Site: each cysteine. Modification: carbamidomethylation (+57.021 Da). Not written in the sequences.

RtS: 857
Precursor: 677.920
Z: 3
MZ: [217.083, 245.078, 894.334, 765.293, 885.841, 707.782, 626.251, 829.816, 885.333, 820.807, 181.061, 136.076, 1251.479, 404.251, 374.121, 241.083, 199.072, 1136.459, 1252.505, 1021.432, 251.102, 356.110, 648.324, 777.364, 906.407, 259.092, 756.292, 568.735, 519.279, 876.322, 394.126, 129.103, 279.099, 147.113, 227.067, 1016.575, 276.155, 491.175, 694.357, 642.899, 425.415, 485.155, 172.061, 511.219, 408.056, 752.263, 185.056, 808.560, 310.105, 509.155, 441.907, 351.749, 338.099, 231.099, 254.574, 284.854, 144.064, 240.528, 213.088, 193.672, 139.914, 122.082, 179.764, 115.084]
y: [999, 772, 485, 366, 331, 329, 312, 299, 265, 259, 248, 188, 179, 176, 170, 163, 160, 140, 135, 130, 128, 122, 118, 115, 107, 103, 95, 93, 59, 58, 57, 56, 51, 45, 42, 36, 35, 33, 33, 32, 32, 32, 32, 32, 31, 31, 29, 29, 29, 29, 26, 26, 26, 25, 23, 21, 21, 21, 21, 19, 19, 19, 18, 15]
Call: DEEEDYDDDEEEDKEK
Match confidence: 99%
Modified residues: none
Elemental formula: C80H114N18O44
Explained intensity: 85%
Protein match: Transcription initiation factor IIA subunit 1 (GTF2A1, P52655)
Protein positions: 286-301
Observed mass: 2030.738 Da
Order not fixed by the main ion series: D1-E2
Peak assignments: {"147.113": "y1", "276.155": "y2", "404.251": "y3", "519.279": "y4", "648.324": "y5", "777.364": "y6", "906.407": "y7", "1021.432": "y8", "511.219": "y8^2", "1136.459": "y9", "568.735": "y9^2", "1251.479": "y10", "626.251": "y10^2", "707.782": "y11^2", "765.293": "y12^2", "829.816": "y13^2", "894.334": "y14^2", "245.078": "b2", "374.121": "b3", "129.103": "y1-H2O", "756.292": "y12-H2O^2", "820.807": "y13-H2O^2", "885.333": "y14-H2O^2", "227.067": "b2-H2O", "356.110": "b3-H2O", "485.155": "b4-H2O", "217.083": "a2", "231.099": "int(EE-CO)", "241.083": "int(EE-H2O)", "251.102": "int(DY-CO)", "259.092": "int(EE)", "279.099": "int(DY)", "394.126": "int(DYD)", "509.155": "int(DYDD)", "136.076": "imm(Y)", "885.841": "y14-H2O^2 iso1"}

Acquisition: Sample organism: Homo sapiens. How were the ions fragmented? By HCD.